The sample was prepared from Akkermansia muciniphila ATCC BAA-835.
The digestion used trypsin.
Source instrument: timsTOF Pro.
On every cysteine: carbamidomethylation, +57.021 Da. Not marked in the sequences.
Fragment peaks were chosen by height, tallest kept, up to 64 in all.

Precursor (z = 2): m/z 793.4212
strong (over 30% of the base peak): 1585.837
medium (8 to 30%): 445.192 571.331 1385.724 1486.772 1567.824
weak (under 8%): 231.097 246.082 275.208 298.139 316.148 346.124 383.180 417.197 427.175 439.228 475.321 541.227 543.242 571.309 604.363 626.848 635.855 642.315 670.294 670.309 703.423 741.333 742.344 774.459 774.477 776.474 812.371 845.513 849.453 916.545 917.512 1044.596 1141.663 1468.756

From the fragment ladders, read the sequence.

Taking the precursor at m/z 793.4212 with its charge of 2+, we get a neutral mass of 1584.828 Da.

Stepping through the y ions from the C-terminus, beginning from water plus a proton (19.018):
y2 275.208: +256.190 = a mass that would fit K + K
y4 475.321: +200.113 = a gap that may be L/I + S, or T + V (this step gives no order)
y5 604.363: +129.042 = E
y6 703.423: +99.060 = V
y7 774.477: +71.054 = A
y8 845.513: +71.036 = A
y9 916.545: +71.032 = A
y? 1044.596: +128.051 = a gap that may be Q, or A + G (this step gives no order)
y? 1141.663: +97.067 = P
y? 1385.724: +244.061 = a gap that may be D + E (this step gives no order)
y? 1486.772: +101.048 = T
Delta mass, final y ion to intact peptide (MH+): 99.06 = V

b series | from N-terminus | start H+ (1.007):
b? 316.148: +315.141 = a gap that may be E + W (this step gives no order)
b? 445.192: +129.044 = E
b? 670.309: +225.117 = a gap that may be P + Q (this step gives no order)
b? 741.333: +71.024 = A
b? 812.371: +71.038 = A

Given the precursor mass, the b ion at 316.148 and the y ion at 1385.724 break bonds that are 115.03 apart: D

Partial sequence: VTDEP{128.051}AAAVE{200.113}{256.190}.

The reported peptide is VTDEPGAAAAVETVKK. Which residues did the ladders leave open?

128.051 = GA (calculated 128.059)
200.113 = TV (calculated 200.116)
256.190 = KK (calculated 256.190)
Its calculated mass is 1584.836 Da, and the precursor gives 1584.828.

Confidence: 99%
Marked peaks: precursor 1585.837, y12²⁺ 571.331, b4 445.192, y14 1385.724, y15 1486.772, a4 417.197, y12 1141.663, int TDE 346.124, b3 316.148, y8 845.513, y9 916.545, y13²⁺ 635.855, y13-H2O²⁺ 626.848, y2 275.208, y11 1044.596, b3-H2O 298.139, b4-H2O 427.175, y15-H2O 1468.756, y7 774.477, y6 703.423, y5 604.363, y4 475.321, b9 812.371, b7 670.309, int PGAAAA 439.228, b8 741.333, int ET 231.097